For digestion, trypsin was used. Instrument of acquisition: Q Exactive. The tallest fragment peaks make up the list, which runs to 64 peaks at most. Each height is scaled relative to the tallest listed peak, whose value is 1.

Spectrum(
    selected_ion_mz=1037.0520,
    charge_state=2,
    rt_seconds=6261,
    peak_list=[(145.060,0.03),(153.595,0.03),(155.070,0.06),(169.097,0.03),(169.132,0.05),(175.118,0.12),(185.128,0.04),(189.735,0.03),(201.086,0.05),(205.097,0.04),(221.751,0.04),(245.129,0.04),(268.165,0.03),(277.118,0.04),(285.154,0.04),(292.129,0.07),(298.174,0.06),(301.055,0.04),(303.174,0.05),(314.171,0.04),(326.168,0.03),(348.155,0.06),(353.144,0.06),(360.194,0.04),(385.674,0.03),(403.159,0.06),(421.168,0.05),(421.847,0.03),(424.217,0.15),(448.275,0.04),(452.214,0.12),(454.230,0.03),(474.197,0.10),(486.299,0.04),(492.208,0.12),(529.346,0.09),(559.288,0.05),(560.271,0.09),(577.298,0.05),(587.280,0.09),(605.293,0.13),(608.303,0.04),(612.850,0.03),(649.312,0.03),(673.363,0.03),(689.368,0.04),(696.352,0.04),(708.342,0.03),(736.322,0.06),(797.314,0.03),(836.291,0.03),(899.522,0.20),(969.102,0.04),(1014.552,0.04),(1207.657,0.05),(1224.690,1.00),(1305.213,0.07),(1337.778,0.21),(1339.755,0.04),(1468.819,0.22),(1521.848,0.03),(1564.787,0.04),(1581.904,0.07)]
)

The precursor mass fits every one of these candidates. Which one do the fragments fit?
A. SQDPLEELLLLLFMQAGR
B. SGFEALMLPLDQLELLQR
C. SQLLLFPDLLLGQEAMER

Option: B; peptide: SGFEALMLPLDQLELLQR. b and y ions matched to peaks: 2 for A, 16 for B and 1 for C.

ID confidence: high
Labelled peaks:
| m/z | ion |
|---|---|
| 175.118 | y1 |
| 303.174 | y2 |
| 529.346 | y4 |
| 899.522 | y7 |
| 1014.552 | y8 |
| 1224.690 | y10 |
| 612.850 | y10++ |
| 1337.778 | y11 |
| 1468.819 | y12 |
| 1581.904 | y13 |
| 145.060 | b2 |
| 292.129 | b3 |
| 421.168 | b4 |
| 492.208 | b5 |
| 605.293 | b6 |
| 736.322 | b7 |
| 1207.657 | y10-NH3 |
| 403.159 | b4-H2O |
| 474.197 | b5-H2O |
| 587.280 | b6-H2O |
| 577.298 | a6 |
| 185.128 | internal AL |
| 201.086 | internal EA |
| 205.097 | internal GF |
| 245.129 | internal LM |
| 277.118 | internal FE |
| 314.171 | internal EAL |
| 326.168 | internal PLD |
| 348.155 | internal FEA |
| 454.230 | internal PLDQ |
| 696.352 | internal PLDQLE |